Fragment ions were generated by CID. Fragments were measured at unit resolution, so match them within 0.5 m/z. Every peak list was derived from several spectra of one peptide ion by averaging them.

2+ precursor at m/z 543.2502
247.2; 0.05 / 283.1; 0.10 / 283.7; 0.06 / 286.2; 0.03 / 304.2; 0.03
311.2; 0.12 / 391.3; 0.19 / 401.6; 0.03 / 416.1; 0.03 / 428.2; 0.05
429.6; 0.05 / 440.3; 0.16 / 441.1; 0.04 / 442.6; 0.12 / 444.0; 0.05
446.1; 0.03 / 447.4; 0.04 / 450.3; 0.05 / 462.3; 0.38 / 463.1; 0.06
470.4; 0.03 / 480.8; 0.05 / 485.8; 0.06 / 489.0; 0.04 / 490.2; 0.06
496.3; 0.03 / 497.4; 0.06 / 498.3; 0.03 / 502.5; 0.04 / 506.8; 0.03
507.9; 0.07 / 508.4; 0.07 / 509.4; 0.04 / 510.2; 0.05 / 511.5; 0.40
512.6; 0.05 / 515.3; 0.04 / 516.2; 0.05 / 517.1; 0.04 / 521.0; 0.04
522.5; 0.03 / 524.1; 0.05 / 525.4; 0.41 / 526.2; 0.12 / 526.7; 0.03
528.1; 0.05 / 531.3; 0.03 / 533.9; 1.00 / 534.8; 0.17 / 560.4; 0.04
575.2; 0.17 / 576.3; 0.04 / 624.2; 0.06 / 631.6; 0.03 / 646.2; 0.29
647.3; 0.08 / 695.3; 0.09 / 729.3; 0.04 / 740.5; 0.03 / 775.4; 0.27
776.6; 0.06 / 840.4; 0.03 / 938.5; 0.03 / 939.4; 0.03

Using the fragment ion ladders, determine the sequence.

Precursor m/z = 543.2502, charge = 2+, neutral mass = 1084.486 Da.

Here is the y series, read from the C-terminus and starting from water plus a proton (19.018):
y2 304.2: +285.2 = perhaps E + R, or V + W (order unknown)
y3 391.3: +87.1 = S
y4 462.3: +71.0 = A
y5 575.2: +112.9 = L/I
y6 646.2: +71.0 = A
y7 775.4: +129.2 = E
y8 938.5: +163.1 = Y
Spacing between the final y ion and MH+: 147.0 = a gap consistent with F, or M(+15.99)

b-ion ladder, read starting at the N-terminus, from a single proton (1.007):
b2 311.2: +310.2 = perhaps F + Y, or M(+15.99) + Y (order unknown)
b3 440.3: +129.1 = E
b4 511.5: +71.2 = A
b5 624.2: +112.7 = L/I
b6 695.3: +71.1 = A
From the last b ion to the whole peptide (MH+ - H2O): 372.2 = a gap consistent with W + W

What the steps support is [147.0]YEALAS[285.2]; they leave the rest open. I and L are not distinguished.

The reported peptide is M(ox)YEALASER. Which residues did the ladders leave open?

147.0 Da is M(ox), whose residues add up to 147.035.
285.2 Da is ER, whose residues add up to 285.144.
Whole peptide: calculated 1084.486 Da, measured 1084.486.

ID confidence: 99%
What each peak is: a2 at 283.1; y2-H2O at 286.2; y2 at 304.2; b2 at 311.2; y3 at 391.3; b3 at 440.3; b3+i at 441.1; y4 at 462.3; y4+i at 463.1; b4 at 511.5; b4+i at 512.6; precursor-H2O^2 at 533.9; y5 at 575.2; y5+i at 576.3; b5 at 624.2; y6 at 646.2; y6+i at 647.3; b6 at 695.3; y7 at 775.4; y7+i at 776.6; y8 at 938.5